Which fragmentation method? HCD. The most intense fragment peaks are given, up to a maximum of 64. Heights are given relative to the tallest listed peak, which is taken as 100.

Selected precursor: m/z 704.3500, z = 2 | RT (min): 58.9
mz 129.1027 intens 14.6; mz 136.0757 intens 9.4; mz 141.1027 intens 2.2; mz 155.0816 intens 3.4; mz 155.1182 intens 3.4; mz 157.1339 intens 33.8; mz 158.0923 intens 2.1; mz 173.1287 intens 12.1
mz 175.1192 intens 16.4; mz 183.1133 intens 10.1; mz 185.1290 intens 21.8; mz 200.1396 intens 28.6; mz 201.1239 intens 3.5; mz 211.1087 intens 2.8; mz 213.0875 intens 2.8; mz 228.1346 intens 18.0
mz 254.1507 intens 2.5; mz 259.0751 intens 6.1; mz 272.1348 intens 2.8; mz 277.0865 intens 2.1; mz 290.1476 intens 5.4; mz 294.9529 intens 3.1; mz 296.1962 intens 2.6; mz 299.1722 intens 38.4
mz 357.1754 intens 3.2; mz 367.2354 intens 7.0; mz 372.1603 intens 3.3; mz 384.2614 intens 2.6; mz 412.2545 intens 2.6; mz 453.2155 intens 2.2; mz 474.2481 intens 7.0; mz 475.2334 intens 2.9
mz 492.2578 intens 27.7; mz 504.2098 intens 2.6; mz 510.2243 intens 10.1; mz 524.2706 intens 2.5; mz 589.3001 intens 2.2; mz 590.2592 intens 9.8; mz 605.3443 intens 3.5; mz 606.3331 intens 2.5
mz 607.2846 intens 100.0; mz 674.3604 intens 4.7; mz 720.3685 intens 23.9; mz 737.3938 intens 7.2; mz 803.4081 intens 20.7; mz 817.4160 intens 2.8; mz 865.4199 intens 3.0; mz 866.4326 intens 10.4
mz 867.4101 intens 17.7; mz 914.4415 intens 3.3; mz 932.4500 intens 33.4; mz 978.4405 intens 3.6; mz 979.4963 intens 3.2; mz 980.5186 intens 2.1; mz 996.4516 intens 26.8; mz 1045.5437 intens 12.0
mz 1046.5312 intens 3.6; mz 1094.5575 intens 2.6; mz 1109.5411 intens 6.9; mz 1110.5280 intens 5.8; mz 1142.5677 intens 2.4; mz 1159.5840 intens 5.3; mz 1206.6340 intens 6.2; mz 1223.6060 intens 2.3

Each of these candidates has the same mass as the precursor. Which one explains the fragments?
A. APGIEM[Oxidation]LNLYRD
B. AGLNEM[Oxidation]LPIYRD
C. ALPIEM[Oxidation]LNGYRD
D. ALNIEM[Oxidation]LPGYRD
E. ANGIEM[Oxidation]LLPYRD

Result: D, ALNIEM[Oxidation]LPGYRD. Ion matches (b and y): 2 for A, 2 for B, 4 for C, 11 for D and 2 for E.

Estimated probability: 0.99
Annotation: 607.2846 is y5; 299.1722 is b3; 157.1339 is a2; 932.4500 is y8-CH4SO; 200.1396 is int. LN-CO; 996.4516 is y8; 720.3685 is y6; 185.1290 is b2; 803.4081 is y7-CH4SO; 228.1346 is int. LN; 867.4101 is y7; 510.2243 is y4; 590.2592 is y5-NH3; 136.0757 is Y immonium; 474.2481 is int. PGYR; 1109.5411 is y9; 259.0751 is int. EM[Oxidation]-H2O; 290.1476 is y2; 1159.5840 is y10-CH4SO; 978.4405 is y8-H2O; 155.0816 is int. PG; 357.1754 is int. NIE; 272.1348 is y2-H2O; 412.2545 is b4; 384.2614 is a4; 504.2098 is int. NIEM[Oxidation]; 524.2706 is b5-NH3; 453.2155 is y3; 277.0865 is int. EM[Oxidation]